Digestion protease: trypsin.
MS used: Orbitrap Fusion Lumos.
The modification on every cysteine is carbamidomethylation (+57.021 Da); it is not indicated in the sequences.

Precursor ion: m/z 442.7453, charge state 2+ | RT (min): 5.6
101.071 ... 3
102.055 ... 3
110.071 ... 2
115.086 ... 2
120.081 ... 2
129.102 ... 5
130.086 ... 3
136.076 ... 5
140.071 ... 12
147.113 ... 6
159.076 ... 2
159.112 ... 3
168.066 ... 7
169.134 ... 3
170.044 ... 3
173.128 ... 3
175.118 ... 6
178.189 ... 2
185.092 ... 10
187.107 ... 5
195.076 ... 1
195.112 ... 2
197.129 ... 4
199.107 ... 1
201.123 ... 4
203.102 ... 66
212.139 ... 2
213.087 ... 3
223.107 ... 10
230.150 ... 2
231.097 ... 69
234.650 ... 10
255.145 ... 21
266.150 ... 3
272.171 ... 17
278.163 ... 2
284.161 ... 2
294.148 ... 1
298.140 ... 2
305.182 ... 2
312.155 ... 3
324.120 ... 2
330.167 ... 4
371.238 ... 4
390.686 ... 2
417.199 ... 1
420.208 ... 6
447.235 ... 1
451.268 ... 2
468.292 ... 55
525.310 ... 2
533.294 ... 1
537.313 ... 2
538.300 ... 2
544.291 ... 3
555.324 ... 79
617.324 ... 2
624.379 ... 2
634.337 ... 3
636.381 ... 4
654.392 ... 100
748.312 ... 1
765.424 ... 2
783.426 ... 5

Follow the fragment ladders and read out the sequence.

With a charge of 2+, the precursor at m/z 442.7453 amounts to 883.476 Da as a neutral molecule.

y series, C-terminal end first, starting from the mass of water plus a proton (19.018):
y1 175.118: +156.100 = R
y2 272.171: +97.053 = P
y3 371.238: +99.067 = V
y4 468.292: +97.054 = P
y5 555.324: +87.032 = S
y6 654.392: +99.068 = V
Remaining mass between the last y ion and MH+: 230.09 = a gap (could be E + T, or M + V, in either order)

b series | from N-terminus | start H+ (1.007):
b2 231.097: +230.090 = a gap (could be E + T, or M + V, in either order)
b3 330.167: +99.070 = V
b4 417.199: +87.032 = S

Partial sequence: <gap 230.090>VSPVPR.

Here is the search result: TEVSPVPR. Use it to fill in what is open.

TE accounts for the 230.090 gap (calc. 230.090).
Calculated mass 883.476 Da; observed 883.476 Da.

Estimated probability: 99%
Matched peaks: 102.055 = imm(E), 159.112 = int. VS-CO, 169.134 = int. PV-CO, 175.118 = y1, 185.092 = int. SP, 187.107 = int. VS, 197.129 = int. PV, 203.102 = a2, 213.087 = b2-H2O, 231.097 = b2, 234.650 = y4^2+, 255.145 = y2-NH3, 266.150 = int. VSP-H2O, 272.171 = y2, 278.163 = y5^2+, 284.161 = int. VSP, 312.155 = b3-H2O, 330.167 = b3, 371.238 = y3, 417.199 = b4, 451.268 = y4-NH3, 468.292 = y4, 537.313 = y5-H2O, 538.300 = y5-NH3, 555.324 = y5, 636.381 = y6-H2O, 654.392 = y6, 765.424 = y7-H2O